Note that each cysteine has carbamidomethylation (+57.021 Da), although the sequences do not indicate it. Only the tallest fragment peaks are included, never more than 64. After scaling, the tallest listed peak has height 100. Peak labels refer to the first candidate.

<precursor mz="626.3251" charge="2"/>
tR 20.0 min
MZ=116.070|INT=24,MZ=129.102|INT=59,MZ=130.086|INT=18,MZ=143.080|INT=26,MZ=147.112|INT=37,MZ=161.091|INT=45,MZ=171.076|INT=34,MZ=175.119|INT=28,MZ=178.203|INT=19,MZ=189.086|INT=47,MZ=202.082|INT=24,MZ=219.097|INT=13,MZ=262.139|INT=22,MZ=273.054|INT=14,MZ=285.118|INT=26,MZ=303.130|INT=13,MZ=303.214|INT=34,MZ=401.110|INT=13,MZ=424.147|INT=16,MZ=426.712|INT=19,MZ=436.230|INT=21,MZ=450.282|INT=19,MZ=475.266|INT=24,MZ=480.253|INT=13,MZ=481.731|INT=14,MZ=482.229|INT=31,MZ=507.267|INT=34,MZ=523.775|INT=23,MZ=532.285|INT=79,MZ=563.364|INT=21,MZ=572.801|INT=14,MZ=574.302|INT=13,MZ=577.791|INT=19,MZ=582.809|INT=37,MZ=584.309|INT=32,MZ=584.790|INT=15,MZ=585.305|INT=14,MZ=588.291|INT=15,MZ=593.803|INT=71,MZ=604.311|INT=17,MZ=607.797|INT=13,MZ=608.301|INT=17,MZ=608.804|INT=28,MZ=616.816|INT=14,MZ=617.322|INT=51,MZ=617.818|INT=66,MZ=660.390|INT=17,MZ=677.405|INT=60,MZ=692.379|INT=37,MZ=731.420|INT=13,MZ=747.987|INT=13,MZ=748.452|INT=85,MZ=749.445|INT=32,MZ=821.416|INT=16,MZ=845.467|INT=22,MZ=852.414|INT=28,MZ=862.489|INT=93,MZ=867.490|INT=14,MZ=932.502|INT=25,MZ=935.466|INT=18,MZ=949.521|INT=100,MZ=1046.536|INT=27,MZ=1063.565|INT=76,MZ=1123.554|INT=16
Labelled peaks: 147.112 is y1; 303.214 is y2; 450.282 is y3; 563.364 is y4; 677.405 is y5; 748.452 is y6; 862.489 is y7; 949.521 is y8; 475.266 is y8^2+; 1063.565 is y9; 532.285 is y9^2+; 582.809 is y10^2+; 189.086 is b2; 303.130 is b3; 129.102 is y1-H2O; 130.086 is y1-NH3; 660.390 is y5-NH3; 731.420 is y6-NH3; 845.467 is y7-NH3; 932.502 is y8-NH3; 1046.536 is y9-NH3; 523.775 is y9-NH3^2+; 574.302 is y10-NH3^2+; 171.076 is b2-H2O; 285.118 is b3-H2O; 161.091 is a2; 617.322 is precursor-H2O^2+; 617.818 is precursor-NH3^2+; 202.082 is internal-NS
Peptide: STNSNANLFRK, confident
Modifications: none; Formula: C52H86N18O18; Monoisotopic mass: 1250.6367 Da; Precursor mass error: -0.9 ppm; Explained intensity: 61%; Cleavages seen: 10 of 10; Neutral mass: 1250.636 Da; Order taken from the database: none

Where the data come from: The fragments were produced by HCD. Material: synthetic peptides.